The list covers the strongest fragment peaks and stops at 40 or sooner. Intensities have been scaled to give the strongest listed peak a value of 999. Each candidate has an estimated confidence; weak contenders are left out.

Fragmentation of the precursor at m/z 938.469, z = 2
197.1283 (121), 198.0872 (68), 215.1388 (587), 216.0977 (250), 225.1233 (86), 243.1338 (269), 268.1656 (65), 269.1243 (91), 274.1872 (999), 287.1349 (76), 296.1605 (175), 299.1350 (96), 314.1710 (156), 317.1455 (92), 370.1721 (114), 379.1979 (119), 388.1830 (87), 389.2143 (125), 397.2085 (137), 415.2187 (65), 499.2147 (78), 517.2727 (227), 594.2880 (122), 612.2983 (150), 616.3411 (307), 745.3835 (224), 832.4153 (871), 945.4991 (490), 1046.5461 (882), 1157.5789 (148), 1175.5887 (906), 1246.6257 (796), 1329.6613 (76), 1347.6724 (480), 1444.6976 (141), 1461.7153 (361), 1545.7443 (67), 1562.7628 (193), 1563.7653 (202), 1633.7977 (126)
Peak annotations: 274.19 y2, 389.21 y3, 517.27 y4, 616.34 y5, 745.38 y6, 832.42 y7, 945.50 y8, 1046.55 y9, 1175.59 y10, 1246.63 y11, 1347.67 y12, 1461.72 y13, 1562.76 y14, 1633.80 y15, 243.13 b2, 314.17 b3, 415.22 b4, 1157.58 y10-H2O, 1329.66 y12-H2O, 1444.70 y13-NH3, 1545.74 y14-NH3, 225.12 b2-H2O, 296.16 b3-H2O, 397.21 b4-H2O, 612.30 b6-H2O, 215.14 a2, 198.09 internal TN-H2O, 216.10 internal TN, 269.12 internal ATN-H2O, 287.13 internal ATN, 299.14 internal TNT-H2O, 317.15 internal TNT, 388.18 internal ATNT, 1563.77 y14 iso1
Peptide candidates:
  EIATNTAETLSEVQDVR [0.99]
Modifications: none
Elemental formula: C77H130N22O32
Backbone bonds with an ion: 14 of 16
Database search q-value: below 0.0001
Protein: t-SNARE coiled-coil homology domain-containing protein (CTHT_0060980, G0SF67)
Location: 330-346
Protein's organism: Chaetomium thermophilum
Order taken from the database: E1-I2, V16-R17

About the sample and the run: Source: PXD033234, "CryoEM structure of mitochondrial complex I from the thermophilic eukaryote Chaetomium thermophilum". Source species: Thermochaetoides thermophila. Sample conditions: material: purified mitochondrial complex I. Proteins were cut into peptides with trypsin. Setup: Orbitrap Fusion Lumos, HCD.